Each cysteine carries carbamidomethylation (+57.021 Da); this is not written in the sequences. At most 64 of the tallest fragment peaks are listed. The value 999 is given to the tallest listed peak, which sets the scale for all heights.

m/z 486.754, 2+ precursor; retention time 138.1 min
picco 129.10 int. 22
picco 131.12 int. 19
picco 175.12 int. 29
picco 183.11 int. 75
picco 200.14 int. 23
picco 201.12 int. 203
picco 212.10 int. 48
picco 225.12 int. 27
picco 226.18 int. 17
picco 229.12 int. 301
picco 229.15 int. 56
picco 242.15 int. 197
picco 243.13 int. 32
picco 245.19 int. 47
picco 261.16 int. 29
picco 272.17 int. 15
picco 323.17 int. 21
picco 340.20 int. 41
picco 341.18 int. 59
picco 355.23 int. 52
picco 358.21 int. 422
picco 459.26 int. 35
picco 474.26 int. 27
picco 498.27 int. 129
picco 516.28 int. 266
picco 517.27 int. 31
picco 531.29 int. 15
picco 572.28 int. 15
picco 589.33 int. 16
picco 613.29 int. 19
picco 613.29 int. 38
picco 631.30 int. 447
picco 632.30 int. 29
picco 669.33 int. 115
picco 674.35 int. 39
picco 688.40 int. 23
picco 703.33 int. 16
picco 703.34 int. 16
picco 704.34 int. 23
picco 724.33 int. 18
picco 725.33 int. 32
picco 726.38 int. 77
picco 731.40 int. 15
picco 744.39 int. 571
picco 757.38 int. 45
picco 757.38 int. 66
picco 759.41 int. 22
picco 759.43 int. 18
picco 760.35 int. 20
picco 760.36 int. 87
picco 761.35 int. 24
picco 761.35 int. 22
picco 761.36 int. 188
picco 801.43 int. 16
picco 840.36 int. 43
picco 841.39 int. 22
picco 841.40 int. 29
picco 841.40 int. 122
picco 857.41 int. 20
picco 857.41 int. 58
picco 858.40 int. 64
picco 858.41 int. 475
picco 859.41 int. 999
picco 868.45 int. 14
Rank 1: LDLDGTPNK (low) or IDLDGTPNK (low)
The I/L forms fit the peaks equally well.
Explained peaks under the best match:
- 859.41: y8
- 744.39: y7
- 631.30: y6
- 358.21: y3
- 229.12: b2
- 516.28: y5
- 201.12: a2
- 498.27: y5-18
- 841.40: y8-18
- 726.38: y7-18
- 341.18: y3-17
- 212.10: internal PN
- 340.20: y3-18
- 613.29: y6-18
- 459.26: y4
- 261.16: y2
- 129.10: y1-18

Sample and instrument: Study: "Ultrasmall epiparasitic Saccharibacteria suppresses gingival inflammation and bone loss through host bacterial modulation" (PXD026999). The sample was obtained from Schaalia odontolytica. Experimental condition: material: cell wall; medium: brain heart infusion (BHI) broth; time: 24 h growth; extract: mutanolysin-released cell wall proteins. Digestion protease: trypsin. MS/MS acquired on Orbitrap Fusion.